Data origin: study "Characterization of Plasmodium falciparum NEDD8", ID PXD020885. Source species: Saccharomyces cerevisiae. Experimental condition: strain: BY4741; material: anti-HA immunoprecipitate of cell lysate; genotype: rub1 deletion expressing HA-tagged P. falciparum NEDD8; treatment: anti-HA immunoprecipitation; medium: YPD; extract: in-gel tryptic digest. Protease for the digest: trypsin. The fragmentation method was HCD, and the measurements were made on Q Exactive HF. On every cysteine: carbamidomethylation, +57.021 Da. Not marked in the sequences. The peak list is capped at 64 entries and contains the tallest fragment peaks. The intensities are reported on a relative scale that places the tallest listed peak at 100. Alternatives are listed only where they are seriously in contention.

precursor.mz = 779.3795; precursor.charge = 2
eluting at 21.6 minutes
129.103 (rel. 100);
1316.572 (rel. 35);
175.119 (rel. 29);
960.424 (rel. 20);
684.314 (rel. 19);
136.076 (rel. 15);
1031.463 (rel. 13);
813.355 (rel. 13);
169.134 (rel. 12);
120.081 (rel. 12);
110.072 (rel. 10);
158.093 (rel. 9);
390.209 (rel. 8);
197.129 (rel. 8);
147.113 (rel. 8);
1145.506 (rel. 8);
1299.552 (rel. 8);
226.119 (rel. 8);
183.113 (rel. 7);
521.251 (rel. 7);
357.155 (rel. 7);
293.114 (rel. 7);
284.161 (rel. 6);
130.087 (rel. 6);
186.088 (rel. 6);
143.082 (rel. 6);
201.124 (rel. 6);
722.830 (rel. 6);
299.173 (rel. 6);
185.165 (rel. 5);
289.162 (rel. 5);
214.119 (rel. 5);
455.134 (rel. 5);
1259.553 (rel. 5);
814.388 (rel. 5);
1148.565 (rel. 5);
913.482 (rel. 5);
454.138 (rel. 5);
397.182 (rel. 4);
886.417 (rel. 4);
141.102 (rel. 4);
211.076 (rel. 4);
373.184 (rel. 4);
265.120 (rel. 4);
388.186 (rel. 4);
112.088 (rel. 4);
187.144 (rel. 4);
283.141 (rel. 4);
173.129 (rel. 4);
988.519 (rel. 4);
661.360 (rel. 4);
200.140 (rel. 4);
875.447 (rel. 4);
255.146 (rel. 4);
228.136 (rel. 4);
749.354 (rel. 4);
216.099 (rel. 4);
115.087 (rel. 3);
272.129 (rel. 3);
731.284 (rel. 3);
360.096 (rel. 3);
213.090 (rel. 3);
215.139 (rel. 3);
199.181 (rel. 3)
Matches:
  IKGNNAFEYMTGGR [0.99]
Modified residues: none | Formula: C67H104N20O21S | Calculated mass: 1556.7406 Da | Share of listed intensity explained: 42% | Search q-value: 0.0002 | Source protein: Glutamate synthase [NADH] (GLT1, Q12680) | Position in protein: 1445-1458 | Protein's organism: Saccharomyces cerevisiae
Labelled peaks: {"175.119": "y1+ +R", "289.162": "y3+ +GG", "390.209": "y4+ +T", "521.251": "y5+ +M", "684.314": "y6+ +Y", "813.355": "y7+ +E", "960.424": "y8+ +F", "1031.463": "y9+ +A", "1145.506": "y10+ +N", "1259.553": "y11+ +N", "1316.572": "y12+ +G", "722.830": "y13++ +K", "158.093": "y1-NH3+", "373.184": "y4-NH3+", "1299.552": "y12-NH3+", "216.099": "internal TGG", "357.155": "internal GNNA", "112.088": "imm(R-NH3)", "120.081": "imm(F)", "136.076": "imm(Y)"}